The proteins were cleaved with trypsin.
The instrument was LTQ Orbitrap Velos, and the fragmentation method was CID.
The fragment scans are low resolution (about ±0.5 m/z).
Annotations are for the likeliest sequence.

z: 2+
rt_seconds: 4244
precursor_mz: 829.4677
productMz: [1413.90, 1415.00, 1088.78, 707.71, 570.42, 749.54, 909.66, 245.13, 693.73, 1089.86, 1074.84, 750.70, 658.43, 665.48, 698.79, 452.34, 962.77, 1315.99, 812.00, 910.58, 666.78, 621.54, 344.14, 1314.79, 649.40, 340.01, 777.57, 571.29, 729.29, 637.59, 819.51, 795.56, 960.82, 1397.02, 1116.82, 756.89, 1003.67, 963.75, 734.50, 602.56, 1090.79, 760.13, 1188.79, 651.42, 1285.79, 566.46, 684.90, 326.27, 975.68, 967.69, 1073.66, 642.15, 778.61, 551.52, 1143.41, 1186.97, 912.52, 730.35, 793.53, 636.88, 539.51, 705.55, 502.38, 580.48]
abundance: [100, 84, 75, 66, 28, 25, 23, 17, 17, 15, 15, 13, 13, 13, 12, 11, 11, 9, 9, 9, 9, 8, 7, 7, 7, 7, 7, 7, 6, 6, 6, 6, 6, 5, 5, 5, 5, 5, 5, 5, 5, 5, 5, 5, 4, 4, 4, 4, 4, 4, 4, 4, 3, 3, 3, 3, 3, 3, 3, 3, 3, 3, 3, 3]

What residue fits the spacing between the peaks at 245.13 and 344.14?
The two peaks differ by 99.01; this matches valine (V), residue mass 99.07.

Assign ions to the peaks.
245.13 [y2]; 344.14 [y3]; 570.42 [y5]; 909.66 [y8]; 452.34 [b4]; 539.51 [b5]; 749.54 [b7]; 975.68 [b9]; 1088.78 [b10]; 1314.79 [b12]; 1413.90 [b13]; 707.71 [b13^2+]; 326.27 [y3-H2O]; 665.48 [y6-H2O]; 1188.79 [y11-H2O]; 571.29 [y5 M+1]; 750.70 [b7 M+1]; 910.58 [y8 M+1]; 1089.86 [b10 M+1]; 1415.00 [b13 M+1]

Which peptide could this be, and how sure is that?
1. KPLLSPIPELPEVPE [0.98]

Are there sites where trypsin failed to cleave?
No missed sites.

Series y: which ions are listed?
y2, y3, y5 and y8.

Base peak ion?
m/z 1413.90 = b13; the first 13 residues (KPLLSPIPELPEV), charge 1+.